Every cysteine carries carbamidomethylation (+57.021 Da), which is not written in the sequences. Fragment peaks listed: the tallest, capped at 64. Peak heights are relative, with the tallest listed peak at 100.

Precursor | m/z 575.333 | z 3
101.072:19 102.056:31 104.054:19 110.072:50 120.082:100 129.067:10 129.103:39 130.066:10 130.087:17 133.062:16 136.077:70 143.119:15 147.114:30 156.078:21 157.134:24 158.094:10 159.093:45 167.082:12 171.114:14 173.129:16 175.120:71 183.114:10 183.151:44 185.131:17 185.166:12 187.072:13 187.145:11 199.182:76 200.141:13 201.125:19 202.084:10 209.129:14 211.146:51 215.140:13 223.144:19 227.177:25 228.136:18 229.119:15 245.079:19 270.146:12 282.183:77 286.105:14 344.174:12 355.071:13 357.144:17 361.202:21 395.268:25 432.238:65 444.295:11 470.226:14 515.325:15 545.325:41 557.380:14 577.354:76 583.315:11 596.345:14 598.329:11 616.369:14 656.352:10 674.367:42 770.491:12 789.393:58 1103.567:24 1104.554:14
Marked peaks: 102.06 Imm-E | 158.09 y1-NH3 | 159.09 Imm-W | 175.12 y1 | 199.18 a2 | 227.18 b2 | 282.18 internal PLA | 344.17 y2-NH3 | 361.20 y2 | 395.27 internal IPLA | 432.24 y3 | 545.33 y4 | 596.35 internal PLAISN | 656.35 y5-H2O | 674.37 y5 | 789.39 y6
What it could be:
1. LIPLAISNLDEIAWR: 0.99
Modifications: none
Calculated monoisotopic mass: 1722.9669 Da
Share of listed intensity explained: 37%
Backbone bonds with an ion: 7 of 14
Protein match: Gcn1p (GCN1, A0A1D8PIR2)
Organism: Candida albicans
Residues the ladder does not order: P3-L9

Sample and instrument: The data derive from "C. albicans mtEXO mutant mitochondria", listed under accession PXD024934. The sample derives from Candida albicans. Sample conditions: material: isolated mitochondria; extract: FASP trypsin digest. Digestion enzyme: trypsin. Run on LTQ Orbitrap Elite, fragmented with HCD.